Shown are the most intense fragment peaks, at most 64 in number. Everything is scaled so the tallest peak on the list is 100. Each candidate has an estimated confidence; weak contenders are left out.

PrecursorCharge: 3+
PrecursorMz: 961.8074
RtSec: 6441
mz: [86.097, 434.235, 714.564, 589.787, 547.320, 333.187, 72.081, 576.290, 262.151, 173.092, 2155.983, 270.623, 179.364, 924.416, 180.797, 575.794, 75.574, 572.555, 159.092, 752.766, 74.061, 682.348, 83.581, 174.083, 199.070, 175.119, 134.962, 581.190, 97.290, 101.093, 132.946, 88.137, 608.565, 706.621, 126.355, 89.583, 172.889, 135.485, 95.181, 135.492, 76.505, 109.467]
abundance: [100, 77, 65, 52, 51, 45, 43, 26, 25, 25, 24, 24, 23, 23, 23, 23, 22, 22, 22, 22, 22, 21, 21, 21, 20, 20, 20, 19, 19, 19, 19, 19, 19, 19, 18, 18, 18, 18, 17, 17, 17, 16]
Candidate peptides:
1. GNLAGHNGWVTAIATSSENPDMILTASR | tentative
Peak labels: imm(L/I) (86.097), y4 (434.235), b12(2+) (589.787), y5 (547.320), y3 (333.187), imm(V) (72.081), y2 (262.151), imm(W) (159.092), imm(T) (74.061), y1 (175.119)

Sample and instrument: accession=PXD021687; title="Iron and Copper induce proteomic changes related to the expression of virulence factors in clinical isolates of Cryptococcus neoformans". The sample derives from Cryptococcus neoformans VNI. The sample: strain: clinical isolate 2807 (VNI); material: cytoplasmic protein extract of yeast cells; medium: minimal medium. Protein cleavage by trypsin. The spectra were recorded on Q Exactive HF.